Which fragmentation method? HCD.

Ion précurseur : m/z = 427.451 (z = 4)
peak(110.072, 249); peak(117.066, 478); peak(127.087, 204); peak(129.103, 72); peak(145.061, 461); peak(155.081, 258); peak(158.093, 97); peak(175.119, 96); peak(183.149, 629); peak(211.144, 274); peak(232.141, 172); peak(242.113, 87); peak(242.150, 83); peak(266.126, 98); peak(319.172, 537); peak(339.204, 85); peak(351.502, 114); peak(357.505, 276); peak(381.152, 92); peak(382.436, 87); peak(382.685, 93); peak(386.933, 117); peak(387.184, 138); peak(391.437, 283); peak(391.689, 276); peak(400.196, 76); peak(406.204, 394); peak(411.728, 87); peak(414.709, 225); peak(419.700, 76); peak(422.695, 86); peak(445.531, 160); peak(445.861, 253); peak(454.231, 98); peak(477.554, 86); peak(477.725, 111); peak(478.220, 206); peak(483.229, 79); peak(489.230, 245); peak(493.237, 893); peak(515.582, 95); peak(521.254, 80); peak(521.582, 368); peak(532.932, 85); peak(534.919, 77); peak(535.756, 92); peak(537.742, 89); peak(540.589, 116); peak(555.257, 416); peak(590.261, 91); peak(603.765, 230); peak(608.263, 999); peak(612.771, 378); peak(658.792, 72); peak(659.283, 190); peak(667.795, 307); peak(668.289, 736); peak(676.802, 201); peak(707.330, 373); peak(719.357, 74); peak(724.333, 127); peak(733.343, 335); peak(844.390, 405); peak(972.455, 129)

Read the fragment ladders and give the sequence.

Precursor (4+) at m/z 427.451: neutral mass 1705.775 Da.

Start at 19.018 (water plus a proton) and follow the y series from the C-terminus:
y1 175.119: +156.101 = R
y2 232.141: +57.022 = G
y3 319.172: +87.031 = S
y4 406.204: +87.032 = S
y5 493.237: +87.033 = S
y6 608.263: +115.026 = D
y7 707.330: +99.067 = V
y8 844.390: +137.060 = H
y9 972.455: +128.065 = Q
Between the last y ion and the whole peptide (MH+): 734.33 = a gap, not read here

b-ion ladder, read starting at the N-terminus, from a single proton (1.007):
b2 145.061: +144.054 = a gap that fits G + S (order open)
b3 242.113: +97.052 = P

The complement of y 972.455 lies 493.22 from b 242.113: a gap, not read here

What the steps support is [144.054 Da]P[493.22 Da]QHVDSSSGR; they leave the rest open.

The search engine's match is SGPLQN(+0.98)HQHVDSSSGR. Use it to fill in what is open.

144.054: SG, 144.053 by calculation
493.22: LQN(+0.98)H, 493.228 by calculation
The whole peptide comes to 1705.777 Da, against 1705.775 measured.

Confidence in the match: good, 90%
Other candidates: SGPLQ(+0.98)NHQHVDSSSGR (speculative, 5%)
Fragment ions under the best match: y_1 175.12, y_2 232.14, y_3 319.17, y_4 406.20, y_5 493.24, y_6 608.26, y_7 707.33, y_8 844.39, y_8 2+ 422.70, y_9 972.46, y_10 2+ 555.26, y_11 2+ 612.77, y_12 2+ 676.80, y_13 2+ 733.34, y_13 3+ 489.23, y_14 3+ 521.58, y_14 4+ 391.44, y_15 3+ 540.59, b_2 145.06, b_3 242.11, y_1-NH3 158.09, y_9-H2O 2+ 477.73, y_11-H2O 2+ 603.77, y_12-H2O 2+ 667.80, y_12-NH3 2+ 668.29, y_13-H2O 2+ 724.33, a_2 117.07, int GP-CO 127.09, int GP 155.08, int PL-CO 183.15, int PL 211.14, int LQ 242.15, int HQ 266.13, int PLQ 339.20, int QN(+0.98)H 381.15, int PLQN(+0.98) 454.23, imm H 110.07, y_14 4+ iso1 391.69